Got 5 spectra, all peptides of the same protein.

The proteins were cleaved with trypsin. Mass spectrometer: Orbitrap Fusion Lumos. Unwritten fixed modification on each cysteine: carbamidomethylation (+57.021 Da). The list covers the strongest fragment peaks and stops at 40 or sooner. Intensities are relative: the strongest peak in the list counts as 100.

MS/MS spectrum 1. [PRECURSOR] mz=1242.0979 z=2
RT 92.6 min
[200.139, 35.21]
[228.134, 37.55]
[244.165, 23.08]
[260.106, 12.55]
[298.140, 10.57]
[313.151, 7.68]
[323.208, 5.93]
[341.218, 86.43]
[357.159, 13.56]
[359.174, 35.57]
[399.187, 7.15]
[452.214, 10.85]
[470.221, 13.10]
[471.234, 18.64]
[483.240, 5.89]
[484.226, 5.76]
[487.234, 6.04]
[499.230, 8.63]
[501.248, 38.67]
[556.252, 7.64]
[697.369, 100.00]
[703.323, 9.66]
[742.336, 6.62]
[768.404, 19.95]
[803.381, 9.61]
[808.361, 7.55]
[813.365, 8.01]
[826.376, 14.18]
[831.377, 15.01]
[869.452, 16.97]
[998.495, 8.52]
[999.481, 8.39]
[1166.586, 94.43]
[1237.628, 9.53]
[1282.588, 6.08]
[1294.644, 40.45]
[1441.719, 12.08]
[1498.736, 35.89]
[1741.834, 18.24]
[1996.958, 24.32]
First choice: NLMQPSAGWGFGAPAETAPVCPPK (very high, 99%)
Ions assigned:
* 200.139 = a2+
* 228.134 = b2+
* 244.165 = y2+
* 260.106 = int. MQ
* 298.140 = int. PAE
* 313.151 = int. QPS
* 323.208 = y3-H2O+
* 341.218 = y3+
* 357.159 = int. MQP
* 359.174 = b3+
* 399.187 = int. PAET
* 470.221 = int. PAETA
* 483.240 = y4-H2O+
* 484.226 = y4-NH3+
* 487.234 = b4+
* 499.230 = int. PSAGW
* 501.248 = y4+
* 556.252 = int. PSAGWG
* 697.369 = y6+
* 768.404 = y7+
* 869.452 = y8+
* 998.495 = y9+
* 1166.586 = y11+
* 1237.628 = y12+
* 1294.644 = y13+
* 1441.719 = y14+
* 1498.736 = y15+
* 1741.834 = y17+
* 1996.958 = y20+

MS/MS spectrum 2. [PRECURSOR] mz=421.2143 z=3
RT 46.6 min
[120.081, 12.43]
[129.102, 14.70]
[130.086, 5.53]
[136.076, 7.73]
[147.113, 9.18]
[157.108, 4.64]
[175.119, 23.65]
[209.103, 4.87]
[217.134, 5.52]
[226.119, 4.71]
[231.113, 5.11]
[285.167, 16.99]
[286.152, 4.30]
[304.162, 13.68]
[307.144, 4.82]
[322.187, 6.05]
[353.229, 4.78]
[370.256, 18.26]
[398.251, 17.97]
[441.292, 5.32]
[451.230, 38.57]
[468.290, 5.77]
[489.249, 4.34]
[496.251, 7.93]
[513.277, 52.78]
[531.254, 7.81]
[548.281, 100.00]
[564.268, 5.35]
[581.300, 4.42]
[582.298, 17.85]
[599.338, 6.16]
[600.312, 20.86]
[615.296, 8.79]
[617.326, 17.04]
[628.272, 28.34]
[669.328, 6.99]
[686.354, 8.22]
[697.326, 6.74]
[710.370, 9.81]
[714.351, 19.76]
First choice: RQIDSNPFER (very high, 99%)
Ions assigned:
* 120.081 = Imm-F
* 157.108 = y1-H2O+
* 175.119 = y1+
* 226.119 = y3++
* 285.167 = b2+
* 286.152 = y2-H2O+
* 304.162 = y2+
* 370.256 = a3+
* 398.251 = b3+
* 451.230 = y3+
* 496.251 = b4-NH3+
* 513.277 = b4+
* 531.254 = y4-NH3+
* 548.281 = y4+
* 582.298 = b5-H2O+
* 600.312 = b5+
* 686.354 = a6+
* 697.326 = b6-NH3+
* 714.351 = b6+

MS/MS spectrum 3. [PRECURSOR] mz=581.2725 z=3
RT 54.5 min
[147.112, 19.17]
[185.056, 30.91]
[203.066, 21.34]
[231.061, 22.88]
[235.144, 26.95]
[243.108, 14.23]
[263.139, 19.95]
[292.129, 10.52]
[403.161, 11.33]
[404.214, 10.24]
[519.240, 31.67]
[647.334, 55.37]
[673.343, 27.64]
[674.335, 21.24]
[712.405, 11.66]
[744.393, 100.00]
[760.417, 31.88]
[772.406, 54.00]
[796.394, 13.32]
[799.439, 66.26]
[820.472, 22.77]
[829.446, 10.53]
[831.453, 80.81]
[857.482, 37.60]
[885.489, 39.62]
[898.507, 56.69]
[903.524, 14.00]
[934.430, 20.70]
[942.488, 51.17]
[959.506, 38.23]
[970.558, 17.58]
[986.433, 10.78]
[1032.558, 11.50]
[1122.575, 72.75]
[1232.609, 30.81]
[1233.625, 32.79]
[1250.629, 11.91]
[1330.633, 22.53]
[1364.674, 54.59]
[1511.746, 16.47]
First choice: DDFNQYQAIKDQEK (very high, 99%)
Ions assigned:
* 147.112 = y1+
* 203.066 = a2+
* 231.061 = b2+
* 243.108 = int. NQ
* 292.129 = int. QY
* 404.214 = y3+
* 519.240 = y4+
* 647.334 = y5+
* 674.335 = y11-NH3++
* 760.417 = y6+
* 831.453 = y7+
* 942.488 = y8-NH3+
* 959.506 = y8+
* 1122.575 = y9+
* 1250.629 = y10+
* 1364.674 = y11+
* 1511.746 = y12+

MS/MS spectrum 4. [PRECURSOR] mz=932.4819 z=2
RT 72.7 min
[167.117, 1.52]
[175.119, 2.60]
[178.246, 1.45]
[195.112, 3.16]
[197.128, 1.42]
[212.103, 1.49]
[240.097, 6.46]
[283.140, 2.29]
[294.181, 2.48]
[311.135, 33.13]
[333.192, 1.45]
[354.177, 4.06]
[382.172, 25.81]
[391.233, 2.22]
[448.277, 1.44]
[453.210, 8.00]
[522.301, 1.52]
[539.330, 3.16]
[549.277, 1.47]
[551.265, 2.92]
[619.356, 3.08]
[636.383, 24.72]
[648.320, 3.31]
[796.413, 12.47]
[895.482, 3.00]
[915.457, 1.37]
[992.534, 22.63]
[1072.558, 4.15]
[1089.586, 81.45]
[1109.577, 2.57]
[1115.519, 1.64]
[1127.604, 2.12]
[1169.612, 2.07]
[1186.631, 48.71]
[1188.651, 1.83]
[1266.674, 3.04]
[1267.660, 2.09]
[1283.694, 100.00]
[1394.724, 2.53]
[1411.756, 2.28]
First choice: (pyro)-QQAAAQPPPPVCPPPVAR (very high, 99%)
Ions assigned:
* 167.117 = int. PP-CO
* 175.119 = y1+
* 195.112 = int. PP
* 197.128 = int. PV
* 212.103 = a2+
* 240.097 = b2+
* 283.140 = a3+
* 294.181 = int. PPV
* 311.135 = b3+
* 354.177 = a4+
* 382.172 = b4+
* 391.233 = int. PPPV
* 453.210 = b5+
* 522.301 = y5-NH3+
* 539.330 = y5+
* 551.265 = int. PPPVC
* 619.356 = y6-NH3+
* 636.383 = y6+
* 648.320 = int. PPPPVC
* 796.413 = y7+
* 895.482 = y8+
* 992.534 = y9+
* 1072.558 = y10-NH3+
* 1089.586 = y10+
* 1169.612 = y11-NH3+
* 1186.631 = y11+
* 1266.674 = y12-NH3+
* 1283.694 = y12+
* 1394.724 = y13-NH3+
* 1411.756 = y13+

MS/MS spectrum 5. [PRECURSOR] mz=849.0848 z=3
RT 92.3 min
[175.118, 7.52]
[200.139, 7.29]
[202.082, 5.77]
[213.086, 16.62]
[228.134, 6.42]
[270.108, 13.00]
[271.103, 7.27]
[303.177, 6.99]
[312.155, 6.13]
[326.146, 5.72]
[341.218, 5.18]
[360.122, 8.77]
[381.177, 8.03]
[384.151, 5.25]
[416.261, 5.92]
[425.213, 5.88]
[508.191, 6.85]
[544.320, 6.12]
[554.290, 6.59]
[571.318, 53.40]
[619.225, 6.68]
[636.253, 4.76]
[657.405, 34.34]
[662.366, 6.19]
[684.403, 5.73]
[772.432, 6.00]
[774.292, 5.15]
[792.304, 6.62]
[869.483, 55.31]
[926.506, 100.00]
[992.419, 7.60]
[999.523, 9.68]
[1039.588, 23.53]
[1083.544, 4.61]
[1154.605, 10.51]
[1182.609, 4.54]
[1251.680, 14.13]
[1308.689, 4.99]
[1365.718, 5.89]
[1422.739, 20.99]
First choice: QTM(ox)MQSSISLGGGPDLGPDLQLGAR (high, 90%); QTMM(ox)QSSISLGGGPDLGPDLQLGAR (very low, 10%)
Positional isomers that this scan does not fully resolve.
Ions assigned (top candidate):
* 175.118 = y1+
* 213.086 = b2-NH3+
* 228.134 = int. LGG
* 270.108 = int. GPD
* 303.177 = y3+
* 360.122 = b3-NH3+
* 416.261 = y4+
* 508.191 = b4+
* 544.320 = y5+
* 619.225 = b5-NH3+
* 636.253 = b5+
* 657.405 = y6+
* 772.432 = y7+
* 792.304 = b7-H2O+
* 869.483 = y8+
* 926.506 = y9+
* 992.419 = b9-H2O+
* 1039.588 = y10+
* 1154.605 = y11+
* 1251.680 = y12+
* 1308.689 = y13+
* 1365.718 = y14+
* 1422.739 = y15+

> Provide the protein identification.
Uncharacterized protein (g.33576, A0A1B6GL70, Cuerna arida).

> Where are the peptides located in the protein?
NLMQPSAGWGFGAPAETAPVCPPK (21-44), QQAAAQPPPPVCPPPVAR (252-269), QTMMQSSISLGGGPDLGPDLQLGAR (286-310), RQIDSNPFER (317-326), DDFNQYQAIKDQEK (343-356).

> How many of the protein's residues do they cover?
91 of its 478 residues (19%).